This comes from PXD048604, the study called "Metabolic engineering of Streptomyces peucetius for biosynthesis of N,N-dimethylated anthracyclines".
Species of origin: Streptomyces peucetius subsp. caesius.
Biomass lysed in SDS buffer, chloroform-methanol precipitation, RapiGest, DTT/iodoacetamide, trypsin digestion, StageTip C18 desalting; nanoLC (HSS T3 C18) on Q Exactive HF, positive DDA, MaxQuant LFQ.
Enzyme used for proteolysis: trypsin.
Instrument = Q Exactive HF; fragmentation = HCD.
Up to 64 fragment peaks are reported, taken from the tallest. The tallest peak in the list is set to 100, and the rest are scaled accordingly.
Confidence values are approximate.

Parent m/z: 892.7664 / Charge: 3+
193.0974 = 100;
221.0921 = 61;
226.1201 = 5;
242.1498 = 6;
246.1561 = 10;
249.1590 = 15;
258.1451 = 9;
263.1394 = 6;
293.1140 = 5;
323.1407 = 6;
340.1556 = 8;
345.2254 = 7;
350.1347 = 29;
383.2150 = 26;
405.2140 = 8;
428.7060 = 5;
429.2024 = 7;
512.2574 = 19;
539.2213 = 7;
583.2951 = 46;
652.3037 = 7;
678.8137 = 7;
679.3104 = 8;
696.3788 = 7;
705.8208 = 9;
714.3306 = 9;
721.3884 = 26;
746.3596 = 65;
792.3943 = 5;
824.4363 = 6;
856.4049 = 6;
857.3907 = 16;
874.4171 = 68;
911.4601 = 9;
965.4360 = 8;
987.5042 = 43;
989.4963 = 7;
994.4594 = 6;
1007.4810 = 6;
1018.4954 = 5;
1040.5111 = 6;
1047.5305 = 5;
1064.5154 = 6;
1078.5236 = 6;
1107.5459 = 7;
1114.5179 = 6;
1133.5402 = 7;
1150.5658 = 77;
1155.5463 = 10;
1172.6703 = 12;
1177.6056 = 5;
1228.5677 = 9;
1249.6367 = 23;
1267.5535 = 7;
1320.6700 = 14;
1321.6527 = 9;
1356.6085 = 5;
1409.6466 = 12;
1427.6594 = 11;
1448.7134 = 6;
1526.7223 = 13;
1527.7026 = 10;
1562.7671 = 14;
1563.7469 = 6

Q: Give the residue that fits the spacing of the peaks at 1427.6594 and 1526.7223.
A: The observed gap, 99.0629, agrees with the residue mass of valine (V), 99.0684.

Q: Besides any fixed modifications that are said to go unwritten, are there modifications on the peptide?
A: Negative.

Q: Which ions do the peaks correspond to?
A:
246.1561  y2
383.2150  y3
512.2574  y4
583.2951  y5
746.3596  y6
874.4171  y7
987.5042  y8
1150.5658  y9
1249.6367  y10
1320.6700  y11
1562.7671  y13
1107.5459  y19++
221.0921  b2
350.1347  b3
1114.5179  b10
1228.5677  b11
1356.6085  b12
678.8137  b12++
1427.6594  b13
714.3306  b13++
1526.7223  b14
856.4049  y7-H2O
857.3907  y7-NH3
428.7060  y7-H2O++
429.2024  y7-NH3++
1133.5402  y9-NH3
1409.6466  b13-H2O
705.8208  b13-NH3++
193.0974  a2
242.1498  internal LQ
263.1394  internal VY
293.1140  internal YE
405.2140  internal YLQ
679.3104  b12++ 13C

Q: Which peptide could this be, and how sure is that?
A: GYELDTQGHLNQAVYLQYAEHAR (prob. 99%)

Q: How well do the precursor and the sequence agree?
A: The m/z should be 892.7649 in theory, so the error is +1.7 ppm.